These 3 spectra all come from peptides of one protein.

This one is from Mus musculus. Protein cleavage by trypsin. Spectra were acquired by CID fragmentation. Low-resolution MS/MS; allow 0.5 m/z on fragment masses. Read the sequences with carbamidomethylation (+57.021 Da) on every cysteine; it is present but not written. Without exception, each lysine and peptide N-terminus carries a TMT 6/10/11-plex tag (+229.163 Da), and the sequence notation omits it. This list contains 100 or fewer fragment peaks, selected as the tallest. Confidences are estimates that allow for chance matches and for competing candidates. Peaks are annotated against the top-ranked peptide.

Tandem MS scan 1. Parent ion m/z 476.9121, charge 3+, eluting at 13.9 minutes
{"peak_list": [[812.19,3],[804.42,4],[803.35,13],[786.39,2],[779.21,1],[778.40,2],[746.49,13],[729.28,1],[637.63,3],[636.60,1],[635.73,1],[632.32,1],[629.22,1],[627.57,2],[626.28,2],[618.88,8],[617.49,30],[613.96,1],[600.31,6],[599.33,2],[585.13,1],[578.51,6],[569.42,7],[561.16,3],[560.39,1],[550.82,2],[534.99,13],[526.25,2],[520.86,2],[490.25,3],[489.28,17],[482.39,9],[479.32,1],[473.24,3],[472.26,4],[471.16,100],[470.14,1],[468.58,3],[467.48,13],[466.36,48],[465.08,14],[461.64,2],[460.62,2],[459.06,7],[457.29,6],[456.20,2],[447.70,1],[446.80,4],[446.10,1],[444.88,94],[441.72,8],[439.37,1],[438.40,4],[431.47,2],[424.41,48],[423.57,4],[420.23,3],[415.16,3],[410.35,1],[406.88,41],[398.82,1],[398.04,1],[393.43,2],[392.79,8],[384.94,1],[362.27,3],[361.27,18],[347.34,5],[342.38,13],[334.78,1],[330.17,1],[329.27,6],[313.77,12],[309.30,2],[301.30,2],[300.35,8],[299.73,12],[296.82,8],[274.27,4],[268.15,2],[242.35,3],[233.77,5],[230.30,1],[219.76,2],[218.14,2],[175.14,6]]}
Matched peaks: {"175.14": "y1", "274.27": "y2", "300.35": "y5-H2O++", "309.30": "y5++", "313.77": "b3++", "329.27": "b1", "342.38": "b4++", "361.27": "y3", "362.27": "y3 isotope", "406.88": "b5++", "438.40": "a2", "466.36": "b2", "467.48": "b2 isotope", "482.39": "y8++", "489.28": "y4", "490.25": "y4 isotope", "534.99": "b7++", "578.51": "b8++", "617.49": "y5", "746.49": "y6", "803.35": "y7", "804.42": "y7 isotope"}
Peptide: VHCGEQQSVR
Confidence: firm, 99%

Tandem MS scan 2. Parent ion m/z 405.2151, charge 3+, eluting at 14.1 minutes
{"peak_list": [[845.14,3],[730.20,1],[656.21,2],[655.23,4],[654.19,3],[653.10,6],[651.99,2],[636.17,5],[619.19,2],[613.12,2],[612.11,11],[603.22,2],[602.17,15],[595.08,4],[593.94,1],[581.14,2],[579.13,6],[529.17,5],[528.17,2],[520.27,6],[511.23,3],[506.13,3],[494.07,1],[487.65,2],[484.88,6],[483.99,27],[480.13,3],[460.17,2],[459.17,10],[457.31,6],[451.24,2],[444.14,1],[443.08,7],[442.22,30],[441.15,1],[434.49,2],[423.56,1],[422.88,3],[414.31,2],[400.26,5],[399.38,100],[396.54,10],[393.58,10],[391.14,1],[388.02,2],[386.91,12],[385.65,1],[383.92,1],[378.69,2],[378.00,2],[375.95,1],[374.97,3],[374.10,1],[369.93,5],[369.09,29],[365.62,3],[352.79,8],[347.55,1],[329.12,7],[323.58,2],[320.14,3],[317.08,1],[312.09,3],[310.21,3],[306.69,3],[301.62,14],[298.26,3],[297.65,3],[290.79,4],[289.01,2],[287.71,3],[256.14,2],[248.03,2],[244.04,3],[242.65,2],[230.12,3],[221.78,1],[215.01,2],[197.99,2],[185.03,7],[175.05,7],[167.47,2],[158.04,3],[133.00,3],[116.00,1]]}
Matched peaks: {"158.04": "y1-NH3", "175.05": "y1", "242.65": "y4++", "301.62": "b3++", "306.69": "y5++", "312.09": "y2", "329.12": "b1", "365.62": "b4++", "369.09": "y3", "369.93": "y3 isotope", "386.91": "y6++", "399.38": "p-H2O+++", "442.22": "b2", "483.99": "y4", "484.88": "y4 isotope", "520.27": "b7++", "602.17": "b3", "603.22": "b3 isotope", "612.11": "y5", "613.12": "y5 isotope"}
Peptide: VLCQDGHR
Confidence: firm, 99%

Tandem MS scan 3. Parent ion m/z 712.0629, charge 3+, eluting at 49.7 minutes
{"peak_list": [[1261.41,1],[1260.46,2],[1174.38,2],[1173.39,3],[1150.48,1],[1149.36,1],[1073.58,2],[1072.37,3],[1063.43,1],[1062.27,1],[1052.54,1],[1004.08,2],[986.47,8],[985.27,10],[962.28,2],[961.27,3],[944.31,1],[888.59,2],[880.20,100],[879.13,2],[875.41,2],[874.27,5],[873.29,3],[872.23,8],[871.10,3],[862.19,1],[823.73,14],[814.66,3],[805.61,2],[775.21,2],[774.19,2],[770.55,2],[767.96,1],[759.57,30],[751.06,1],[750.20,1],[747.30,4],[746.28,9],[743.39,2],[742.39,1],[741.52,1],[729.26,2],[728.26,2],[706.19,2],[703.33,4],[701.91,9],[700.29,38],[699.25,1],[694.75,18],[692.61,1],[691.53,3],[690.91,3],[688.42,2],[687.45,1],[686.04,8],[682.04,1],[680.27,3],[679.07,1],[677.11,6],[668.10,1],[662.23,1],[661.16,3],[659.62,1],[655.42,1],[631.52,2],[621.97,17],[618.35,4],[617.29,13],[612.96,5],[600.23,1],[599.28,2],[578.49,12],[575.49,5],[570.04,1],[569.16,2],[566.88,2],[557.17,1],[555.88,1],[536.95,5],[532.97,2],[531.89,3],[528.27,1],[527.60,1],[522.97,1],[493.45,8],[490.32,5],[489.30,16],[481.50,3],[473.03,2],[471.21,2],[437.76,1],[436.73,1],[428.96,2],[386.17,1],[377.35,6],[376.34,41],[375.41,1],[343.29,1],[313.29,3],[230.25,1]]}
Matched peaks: {"376.34": "y1", "377.35": "y1 isotope", "489.30": "y2", "490.32": "y2 isotope", "617.29": "y3", "618.35": "y3 isotope", "621.97": "b11-H2O++", "686.04": "b5 or b12-H2O++", "694.75": "b12++", "729.26": "y4-NH3", "746.28": "y4", "747.30": "y4 isotope", "759.57": "b13++", "872.23": "b7", "873.29": "b7 isotope", "874.27": "y5", "875.41": "y5 isotope", "880.20": "b15++", "961.27": "y6", "962.28": "y6 isotope", "985.27": "b8", "1072.37": "b9", "1173.39": "b10", "1174.38": "b10 isotope"}
Peptide: IQGSAGEISTSQEQLK
Confidence: firm, 99%

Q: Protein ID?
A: NFX1-type zinc finger-containing protein 1 (Znfx1, Q8R151).